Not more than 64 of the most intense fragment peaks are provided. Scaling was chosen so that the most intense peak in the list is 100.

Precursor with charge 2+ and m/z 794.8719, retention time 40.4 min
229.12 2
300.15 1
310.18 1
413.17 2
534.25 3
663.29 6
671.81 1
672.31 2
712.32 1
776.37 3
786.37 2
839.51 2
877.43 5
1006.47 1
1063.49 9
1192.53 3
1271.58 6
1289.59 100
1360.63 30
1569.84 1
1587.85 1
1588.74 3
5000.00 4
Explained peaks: y4 534.25 | y5 +E 663.29 | y6 +I 776.37 | y7 +T 877.43 | y8 +E 1006.47 | y9 +G 1063.49 | y10 +E 1192.53 | y11 +P 1289.59 | y12 +A 1360.63 | b2 +DI 229.12 | b3 +A 300.15 | b7 712.32 | y11-18 1271.58 | y12-18(2+) 671.81 | y12-17(2+) 672.31 | prec 1588.74 | PEGE internal 413.17
Call: DIAPEGETIEETER (0.99)
Chemical formula: C65H105N17O29 | Error: +1.8 ppm

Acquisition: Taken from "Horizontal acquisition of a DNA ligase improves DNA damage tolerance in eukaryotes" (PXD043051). The biological source of the sample is Adineta vaga. Sample details: material: whole animal soluble protein extract. Digestion: trypsin. Instrument | timsTOF Pro.